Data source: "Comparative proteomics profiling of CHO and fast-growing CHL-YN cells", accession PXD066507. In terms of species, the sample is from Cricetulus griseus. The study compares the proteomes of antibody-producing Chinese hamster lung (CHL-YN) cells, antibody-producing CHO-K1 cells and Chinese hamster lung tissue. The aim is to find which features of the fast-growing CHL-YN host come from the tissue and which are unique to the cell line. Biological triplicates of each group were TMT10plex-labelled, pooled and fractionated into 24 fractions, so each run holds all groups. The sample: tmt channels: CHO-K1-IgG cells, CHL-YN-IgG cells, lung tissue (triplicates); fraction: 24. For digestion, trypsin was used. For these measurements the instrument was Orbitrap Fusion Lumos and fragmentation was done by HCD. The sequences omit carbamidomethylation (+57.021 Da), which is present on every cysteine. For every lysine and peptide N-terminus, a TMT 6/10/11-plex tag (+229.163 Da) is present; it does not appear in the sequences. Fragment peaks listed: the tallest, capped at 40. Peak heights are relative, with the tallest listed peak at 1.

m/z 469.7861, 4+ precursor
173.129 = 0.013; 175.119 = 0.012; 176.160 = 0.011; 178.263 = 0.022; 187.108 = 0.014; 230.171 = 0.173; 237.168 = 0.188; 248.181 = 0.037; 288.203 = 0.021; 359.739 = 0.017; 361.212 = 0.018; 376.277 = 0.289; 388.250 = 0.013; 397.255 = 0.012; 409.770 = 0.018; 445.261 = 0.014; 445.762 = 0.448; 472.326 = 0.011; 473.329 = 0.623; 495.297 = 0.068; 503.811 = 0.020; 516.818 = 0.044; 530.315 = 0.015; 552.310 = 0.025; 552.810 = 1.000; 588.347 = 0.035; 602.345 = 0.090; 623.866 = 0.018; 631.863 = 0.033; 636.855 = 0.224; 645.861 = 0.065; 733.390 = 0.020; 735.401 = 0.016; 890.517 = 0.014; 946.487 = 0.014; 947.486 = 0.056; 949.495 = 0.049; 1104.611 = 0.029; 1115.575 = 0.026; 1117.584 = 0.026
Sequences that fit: {"MKGDVDVSLPK": "99%"}
Elemental formula: C75[13C]12H149N16[15N]3O23S
Calculated mass: 1875.1108 Da
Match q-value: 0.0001
Protein match: Neuroblast differentiation-associated protein AHNAK isoform X20 (Ahnak, A0A9J7GVT0)
Taxon: Cricetulus griseus
Observed mass: 1875.115 Da
Stretches of unproven order: none
Assigned peaks:
int VS	187.108
intact tag	230.171
y2++	237.168
b2++	359.739
b1	361.212
y1	376.277
b3++	388.250
b4++	445.762
y2	473.329
b5++	495.297
int KGD	530.315
b6++	552.810
b7++	602.345
b8-H2O++	636.855
b8++	645.861
b4	890.517
b6	1104.611